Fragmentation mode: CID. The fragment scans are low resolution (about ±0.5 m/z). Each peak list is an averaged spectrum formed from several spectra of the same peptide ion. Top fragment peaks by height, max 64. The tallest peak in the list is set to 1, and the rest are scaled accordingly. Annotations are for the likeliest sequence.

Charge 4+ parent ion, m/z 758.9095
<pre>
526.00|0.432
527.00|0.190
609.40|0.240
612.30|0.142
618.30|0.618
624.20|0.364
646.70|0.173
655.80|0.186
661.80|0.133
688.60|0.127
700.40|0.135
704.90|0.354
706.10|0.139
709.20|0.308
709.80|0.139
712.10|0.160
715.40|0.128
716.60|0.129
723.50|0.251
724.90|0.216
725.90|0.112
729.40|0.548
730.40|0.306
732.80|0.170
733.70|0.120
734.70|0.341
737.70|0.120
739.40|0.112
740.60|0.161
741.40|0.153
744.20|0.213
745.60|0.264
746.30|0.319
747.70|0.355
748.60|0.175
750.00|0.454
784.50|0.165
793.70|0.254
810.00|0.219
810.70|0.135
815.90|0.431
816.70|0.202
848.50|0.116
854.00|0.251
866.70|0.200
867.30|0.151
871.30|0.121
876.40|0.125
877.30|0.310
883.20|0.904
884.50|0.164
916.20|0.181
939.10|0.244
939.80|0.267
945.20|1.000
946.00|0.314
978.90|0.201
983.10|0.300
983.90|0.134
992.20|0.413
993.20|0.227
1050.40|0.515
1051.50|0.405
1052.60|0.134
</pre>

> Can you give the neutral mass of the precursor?
3031.609 Da, found by subtracting 1.00728 from the m/z and multiplying the difference by 4.

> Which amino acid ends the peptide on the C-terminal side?
It is lysine (K).

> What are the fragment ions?
y(7) 729.40, y(10) 1050.40, y(10)^2 526.00, y(15)^2 793.70, y(21)^3 750.00, y(25)^3 883.20, y(27)^3 945.20, b(18)^3 624.20, b(19)^2 992.20, y(7) 13C 730.40, y(10) 13C 1051.50

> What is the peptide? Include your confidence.
VTSVSNPTIKPHSVPSHTLPSHPLTPSSK (99%)

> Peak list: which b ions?
b18 and b19.

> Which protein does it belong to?
Rho guanine nucleotide exchange factor 7 (Arhgef7, O55043), residues 401 to 429.

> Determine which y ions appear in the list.
y7, y10, y15, y21, y25 and y27.

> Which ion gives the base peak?
m/z: 945.20 | Ion: y(27)^3 | Description: the last 27 residues (SVSNPTIKPHSVPSHTLPSHPLTPSSK), charge 3+